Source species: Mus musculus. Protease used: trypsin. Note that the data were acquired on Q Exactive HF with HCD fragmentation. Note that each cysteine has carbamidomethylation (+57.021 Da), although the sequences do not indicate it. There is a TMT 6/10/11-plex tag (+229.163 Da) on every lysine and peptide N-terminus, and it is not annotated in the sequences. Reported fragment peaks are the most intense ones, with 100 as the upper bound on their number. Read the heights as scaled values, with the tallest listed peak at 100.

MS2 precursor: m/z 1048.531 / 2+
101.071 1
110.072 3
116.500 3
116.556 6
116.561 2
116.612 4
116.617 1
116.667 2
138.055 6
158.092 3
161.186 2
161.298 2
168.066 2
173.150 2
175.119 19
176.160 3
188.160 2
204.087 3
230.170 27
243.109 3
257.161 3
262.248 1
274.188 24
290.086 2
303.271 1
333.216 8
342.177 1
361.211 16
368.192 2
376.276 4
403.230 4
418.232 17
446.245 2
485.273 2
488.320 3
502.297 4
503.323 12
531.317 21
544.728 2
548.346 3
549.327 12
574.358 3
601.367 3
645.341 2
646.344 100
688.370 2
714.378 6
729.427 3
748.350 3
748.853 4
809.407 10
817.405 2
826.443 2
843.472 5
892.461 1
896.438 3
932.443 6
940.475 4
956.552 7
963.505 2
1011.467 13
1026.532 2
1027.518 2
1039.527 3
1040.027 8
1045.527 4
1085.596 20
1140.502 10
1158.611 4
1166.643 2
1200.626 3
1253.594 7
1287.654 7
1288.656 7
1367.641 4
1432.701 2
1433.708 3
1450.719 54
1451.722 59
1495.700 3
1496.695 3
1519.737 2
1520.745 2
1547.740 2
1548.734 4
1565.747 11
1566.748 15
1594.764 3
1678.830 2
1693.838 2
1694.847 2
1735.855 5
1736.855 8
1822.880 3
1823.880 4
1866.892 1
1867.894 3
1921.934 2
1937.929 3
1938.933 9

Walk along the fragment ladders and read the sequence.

Converting the precursor at m/z 1048.531 (2+) to neutral mass gives 2095.047 Da.

The y ions, taken from the C-terminus, build up from water plus a proton (19.018):
y1 175.119: +156.101 = R
y2 274.188: +99.069 = V
y3 403.230: +129.042 = E
y4 502.297: +99.067 = V
y5 601.367: +99.070 = V
y6 729.427: +128.060 = Q
y7 843.472: +114.045 = N
y8 956.552: +113.080 = L/I
y9 1085.596: +129.044 = E
y10 1200.626: +115.030 = D
y11 1287.654: +87.028 = S
y12 1450.719: +163.065 = Y
y13 1565.747: +115.028 = D
y14 1678.830: +113.083 = L/I
y15 1735.855: +57.025 = G
From the end of the y ladder to the whole peptide (MH+): 360.20 = M with the terminal +229.16

The b series goes from the N-terminus, and its starting value is a proton (1.007):
b1 361.211: +360.204 = M with the terminal +229.16
b2 418.232: +57.021 = G
b3 531.317: +113.085 = L/I
b4 646.344: +115.027 = D
b5 809.407: +163.063 = Y
b6 896.438: +87.031 = S
b7 1011.467: +115.029 = D
b8 1140.502: +129.035 = E
b9 1253.594: +113.092 = L/I
b10 1367.641: +114.047 = N
b11 1495.700: +128.059 = Q
b12 1594.764: +99.064 = V
b13 1693.838: +99.074 = V
b14 1822.880: +129.042 = E
b15 1921.934: +99.054 = V
Last b -> MH+ - H2O (whole peptide): 156.11 = R

Matched to MGLDYSDEINQVVEVR, 2095.046 Da calc. Note that the steps do not separate L from I.

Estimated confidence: confident
Marked peaks:
mz,ion
175.12,y1
274.19,y2
403.23,y3
502.30,y4
601.37,y5
729.43,y6
843.47,y7
956.55,y8
1085.60,y9
1200.63,y10
1287.65,y11
1450.72,y12
1565.75,y13
1678.83,y14
1735.86,y15
361.21,b1
418.23,b2
531.32,b3
646.34,b4
809.41,b5
896.44,b6
1011.47,b7
1140.50,b8
1253.59,b9
1367.64,b10
1495.70,b11
1594.76,b12
1693.84,b13
1822.88,b14
1921.93,b15
158.09,y1-NH3
257.16,y2-NH3
485.27,y4-NH3
826.44,y7-NH3
1432.70,y12-H2O
1547.74,y13-H2O
333.22,a1
503.32,a3
1039.53,prec-H2O++
1040.03,prec-NH3++
243.11,internal NQ
342.18,internal NQV
101.07,immonium Q
230.17,cleaved tag
1288.66,y11 iso1
1451.72,y12 iso1
1496.70,b11 iso1
1566.75,y13 iso1
1694.85,b13 iso1
1736.86,y15 iso1
1823.88,b14 iso1